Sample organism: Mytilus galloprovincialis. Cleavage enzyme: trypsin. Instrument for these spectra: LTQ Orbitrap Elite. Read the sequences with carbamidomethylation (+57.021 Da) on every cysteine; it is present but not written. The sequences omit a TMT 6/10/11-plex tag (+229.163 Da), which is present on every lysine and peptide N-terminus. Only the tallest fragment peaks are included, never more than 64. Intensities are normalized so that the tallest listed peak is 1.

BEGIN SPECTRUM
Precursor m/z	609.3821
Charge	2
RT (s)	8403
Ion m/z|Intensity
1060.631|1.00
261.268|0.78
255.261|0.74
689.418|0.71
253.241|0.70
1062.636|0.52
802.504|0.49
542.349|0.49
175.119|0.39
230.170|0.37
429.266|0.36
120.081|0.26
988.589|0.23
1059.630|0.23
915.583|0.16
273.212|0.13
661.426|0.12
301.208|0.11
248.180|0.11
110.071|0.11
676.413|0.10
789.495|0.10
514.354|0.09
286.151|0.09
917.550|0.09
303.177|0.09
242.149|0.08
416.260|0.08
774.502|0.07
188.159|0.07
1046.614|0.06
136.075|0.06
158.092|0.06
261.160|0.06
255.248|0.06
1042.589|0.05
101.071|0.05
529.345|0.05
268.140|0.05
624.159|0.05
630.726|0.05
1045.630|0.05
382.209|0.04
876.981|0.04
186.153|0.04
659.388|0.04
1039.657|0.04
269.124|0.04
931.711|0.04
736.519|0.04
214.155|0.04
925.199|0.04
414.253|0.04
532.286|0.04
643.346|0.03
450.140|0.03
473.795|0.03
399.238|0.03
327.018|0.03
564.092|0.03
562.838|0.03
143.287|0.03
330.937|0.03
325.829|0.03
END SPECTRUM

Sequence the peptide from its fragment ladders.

With m/z 609.3821 and charge 2+, the precursor has a neutral mass of 1216.750 Da.

The y ions, taken from the C-terminus, build up from water plus a proton (19.018):
y1 175.119: +156.101 = R
y2 303.177: +128.058 = Q
y3 416.260: +113.083 = L/I
y4 529.345: +113.085 = L/I
y5 676.413: +147.068 = F
y6 789.495: +113.082 = L/I
y7 917.550: +128.055 = Q
MH+ - last y ion: 300.21 = A with the terminal +229.16

b series read N-terminus first; origin at a proton (1.007):
b1 301.208: +300.201 = A with the terminal +229.16
b2 429.266: +128.058 = Q
b3 542.349: +113.083 = L/I
b4 689.418: +147.069 = F
b5 802.504: +113.086 = L/I
b6 915.583: +113.079 = L/I
The whole peptide (MH+ - H2O) lies 284.16 above the last b ion, matching a gap that fits Q + R (order open)

Peptide: AQLFLLQR | calculated mass: 1216.749 Da. The mass differences alone cannot distinguish L from I.

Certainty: 99%
Fragment assignments:
y1	175.119
y2	303.177
y3	416.260
y4	529.345
y5	676.413
y6	789.495
y7	917.550
b1	301.208
b2	429.266
b3	542.349
b4	689.418
b5	802.504
b6	915.583
y1-NH3	158.092
y2-NH3	286.151
y3-NH3	399.238
y5-NH3	659.388
a1	273.212
a3	514.354
a4	661.426
a5	774.502
imm. Q	101.071
imm. F	120.081
intact tag	230.170